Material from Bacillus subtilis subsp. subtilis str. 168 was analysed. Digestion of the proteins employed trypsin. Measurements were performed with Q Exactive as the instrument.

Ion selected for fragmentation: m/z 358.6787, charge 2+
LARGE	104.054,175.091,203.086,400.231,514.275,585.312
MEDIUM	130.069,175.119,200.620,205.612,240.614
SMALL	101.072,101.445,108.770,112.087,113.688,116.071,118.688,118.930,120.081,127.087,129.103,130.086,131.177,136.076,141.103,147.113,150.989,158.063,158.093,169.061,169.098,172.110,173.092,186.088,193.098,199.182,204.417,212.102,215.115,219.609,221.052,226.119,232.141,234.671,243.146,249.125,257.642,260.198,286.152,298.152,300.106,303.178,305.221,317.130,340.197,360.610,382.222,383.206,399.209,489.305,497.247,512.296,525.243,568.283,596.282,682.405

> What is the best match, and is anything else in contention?
- MANPAGR [0.99]

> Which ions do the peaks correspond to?
175.119,y1+
232.141,y2+
303.178,y3+
400.231,y4+
200.620,y4++
514.275,y5+
257.642,y5++
585.312,y6+
203.086,b2+
317.130,b3+
158.093,y1-NH3+
215.115,y2-NH3+
286.152,y3-NH3+
382.222,y4-H2O+
383.206,y4-NH3+
497.247,y5-NH3+
249.125,y5-NH3++
568.283,y6-NH3+
175.091,a2+
141.103,internal-PA-CO
169.098,internal-PA
186.088,internal-AN
212.102,internal-NP
226.119,internal-PAG
104.054,immonium M
112.087,immonium R-NH3

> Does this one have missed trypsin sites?
The peptide contains none.

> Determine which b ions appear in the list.
b2 and b3.

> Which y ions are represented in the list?
y1, y2, y3, y4, y5 and y6.

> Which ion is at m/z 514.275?
The ion y5+ accounts for m/z 514.275: the last 5 residues (NPAGR), charge 1+.